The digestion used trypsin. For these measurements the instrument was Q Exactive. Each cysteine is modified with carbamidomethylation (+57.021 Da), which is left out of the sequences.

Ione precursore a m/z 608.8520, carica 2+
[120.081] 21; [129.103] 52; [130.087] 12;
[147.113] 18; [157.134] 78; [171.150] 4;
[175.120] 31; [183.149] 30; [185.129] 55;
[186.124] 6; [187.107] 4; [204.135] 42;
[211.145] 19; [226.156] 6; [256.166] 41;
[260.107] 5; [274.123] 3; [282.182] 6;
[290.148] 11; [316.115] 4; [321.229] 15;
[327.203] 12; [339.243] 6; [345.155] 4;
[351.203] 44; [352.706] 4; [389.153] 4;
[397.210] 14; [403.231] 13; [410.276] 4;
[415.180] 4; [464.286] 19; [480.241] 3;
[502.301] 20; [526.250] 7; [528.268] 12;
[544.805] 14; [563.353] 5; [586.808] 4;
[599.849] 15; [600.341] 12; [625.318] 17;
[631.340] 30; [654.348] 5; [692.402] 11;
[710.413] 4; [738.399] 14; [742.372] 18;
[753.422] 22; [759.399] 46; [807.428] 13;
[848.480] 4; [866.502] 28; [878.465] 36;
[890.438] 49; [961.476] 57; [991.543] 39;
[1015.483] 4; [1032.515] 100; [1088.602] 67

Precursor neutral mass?
1215.689 Da [(m/z − 1.00728) × 2].

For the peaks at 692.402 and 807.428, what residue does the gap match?
Spacing 115.026 -> aspartate (D), residue mass 115.027.

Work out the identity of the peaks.
- y1 +K, 147.113
- y2 +G, 204.135
- y3 +F, 351.203
- y4 +L, 464.286
- y5 +V, 563.353
- y5^2+, 282.182
- y6 +E, 692.402
- y7 +D, 807.428
- y8 +A, 878.465
- y9 +L, 991.543
- y10 +P, 1088.602
- y10^2+, 544.805
- b2 +KP, 226.156
- b3 +L, 339.243
- b4 +A, 410.276
- b6 +DE, 654.348
- b7 +V, 753.422
- b8 +L, 866.502
- y1-H2O, 129.103
- y1-NH3, 130.087
- y2-H2O, 186.124
- y2-NH3, 187.107
- b3-H2O, 321.229
- precursor-H2O^2+, 599.849
- precursor-NH3^2+, 600.341
- ADE internal, 316.115
- PLAD internal, 397.210
- PLADE internal, 526.250
- PLADEV internal, 625.318
- Imm-F, 120.081

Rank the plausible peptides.
KPLADEVLFGK (0.99)

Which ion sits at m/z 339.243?
Ion: b3. m/z: 339.243. Corresponds to the first 3 residues (KPL), charge 1+.

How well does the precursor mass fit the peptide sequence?
A theoretical m/z of 608.8504 puts the error at +2.6 ppm.